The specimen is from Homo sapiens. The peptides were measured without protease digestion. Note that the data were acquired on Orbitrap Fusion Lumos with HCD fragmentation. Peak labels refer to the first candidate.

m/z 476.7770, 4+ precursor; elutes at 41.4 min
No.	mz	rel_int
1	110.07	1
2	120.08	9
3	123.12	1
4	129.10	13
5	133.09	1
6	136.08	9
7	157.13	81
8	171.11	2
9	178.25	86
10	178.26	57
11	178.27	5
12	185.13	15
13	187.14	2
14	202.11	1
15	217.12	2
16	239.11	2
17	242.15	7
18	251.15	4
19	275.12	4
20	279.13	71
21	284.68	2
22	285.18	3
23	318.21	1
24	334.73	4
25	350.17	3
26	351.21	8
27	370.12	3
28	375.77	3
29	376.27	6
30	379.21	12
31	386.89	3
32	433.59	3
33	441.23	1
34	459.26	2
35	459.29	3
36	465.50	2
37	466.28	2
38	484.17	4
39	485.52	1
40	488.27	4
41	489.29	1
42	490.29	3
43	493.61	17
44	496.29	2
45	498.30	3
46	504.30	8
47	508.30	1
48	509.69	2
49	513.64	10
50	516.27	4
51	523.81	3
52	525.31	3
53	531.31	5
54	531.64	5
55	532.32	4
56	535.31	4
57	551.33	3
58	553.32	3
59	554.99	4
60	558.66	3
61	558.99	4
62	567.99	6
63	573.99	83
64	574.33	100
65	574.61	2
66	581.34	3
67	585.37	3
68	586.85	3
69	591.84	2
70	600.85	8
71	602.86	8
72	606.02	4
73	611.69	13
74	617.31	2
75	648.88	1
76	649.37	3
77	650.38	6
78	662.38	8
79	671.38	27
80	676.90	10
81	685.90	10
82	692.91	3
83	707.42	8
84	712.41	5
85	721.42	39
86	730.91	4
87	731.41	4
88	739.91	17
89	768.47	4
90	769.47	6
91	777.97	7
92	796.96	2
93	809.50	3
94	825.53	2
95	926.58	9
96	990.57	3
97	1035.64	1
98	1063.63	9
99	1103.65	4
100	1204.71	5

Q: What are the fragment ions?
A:
- y2 +PY, 279.13
- y3 +A, 350.17
- y9, 990.57
- y10 +I, 1103.65
- y11 +T, 1204.71
- y11++, 602.86
- y12++ +H, 671.38
- y13++ +H, 739.91
- y13+++, 493.61
- y14+++ +I, 531.31
- y15+++ +A, 554.99
- y16+++ +G, 573.99
- y17+++ +L, 611.69
- b2 +AL, 185.13
- b3 +G, 242.15
- b15++, 777.97
- y12-H2O++, 662.38
- y13-H2O++, 730.91
- y13-NH3++, 731.41
- a2, 157.13
- LG internal, 171.11
- HT internal, 239.11
- IH internal, 251.15
- HH internal, 275.12
- GAIH internal, 379.21
- immonium H, 110.07
- immonium Y, 136.08
- y14+++ iso1, 531.64
- y16+++ iso1, 574.33

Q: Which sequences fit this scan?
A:
  ALGAIHHTISVRVKAAPY 99%

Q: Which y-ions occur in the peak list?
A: y2, y3, y9, y10, y11, y12, y13, y14, y15, y16 and y17.

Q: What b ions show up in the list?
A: b2, b3 and b15.

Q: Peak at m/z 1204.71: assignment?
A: m/z 1204.71 corresponds to y11, i.e. the last 11 residues (TISVRVKAAPY), charge 1+.